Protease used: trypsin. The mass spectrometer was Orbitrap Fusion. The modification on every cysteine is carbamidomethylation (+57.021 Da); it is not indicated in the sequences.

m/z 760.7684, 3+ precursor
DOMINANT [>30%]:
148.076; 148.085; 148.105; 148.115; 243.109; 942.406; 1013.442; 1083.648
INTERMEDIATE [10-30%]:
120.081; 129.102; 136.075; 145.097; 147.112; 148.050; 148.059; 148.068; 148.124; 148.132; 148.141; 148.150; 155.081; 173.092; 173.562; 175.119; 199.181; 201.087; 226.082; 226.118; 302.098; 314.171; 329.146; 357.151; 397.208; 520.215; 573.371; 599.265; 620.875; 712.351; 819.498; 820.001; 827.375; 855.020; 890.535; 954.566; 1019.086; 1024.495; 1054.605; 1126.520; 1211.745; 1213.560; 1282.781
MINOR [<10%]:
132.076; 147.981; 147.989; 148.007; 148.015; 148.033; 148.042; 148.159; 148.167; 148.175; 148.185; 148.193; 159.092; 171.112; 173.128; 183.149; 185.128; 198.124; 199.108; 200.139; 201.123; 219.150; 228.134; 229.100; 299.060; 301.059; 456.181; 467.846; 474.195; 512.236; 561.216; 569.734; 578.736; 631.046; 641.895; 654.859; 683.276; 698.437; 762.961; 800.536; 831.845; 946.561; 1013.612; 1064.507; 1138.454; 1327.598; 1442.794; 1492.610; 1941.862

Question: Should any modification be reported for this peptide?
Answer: No reportable modification.

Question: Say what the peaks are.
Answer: 175.12 = y1 | 573.37 = y5 | 800.54 = y7 | 1083.65 = y10 | 1211.75 = y11 | 1282.78 = y12 | 641.90 = y12++ | 698.44 = y13++ | 762.96 = y14++ | 819.50 = y15++ | 855.02 = y16++ | 890.54 = y17++ | 954.57 = y18++ | 1019.09 = y19++ | 1054.61 = y20++ | 173.09 = b2 | 155.08 = b2-H2O | 226.12 = b3-H2O | 145.10 = a2 | 314.17 = int(ALE) | 329.15 = int(AEQ) | 820.00 = y15++ iso1

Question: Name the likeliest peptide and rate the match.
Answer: ATAEQAALELAKPADKVSVLVR, almost certain, 99%

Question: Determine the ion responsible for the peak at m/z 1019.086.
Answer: It is y19++ at m/z 1019.086: the last 19 residues (EQAALELAKPADKVSVLVR), charge 2+.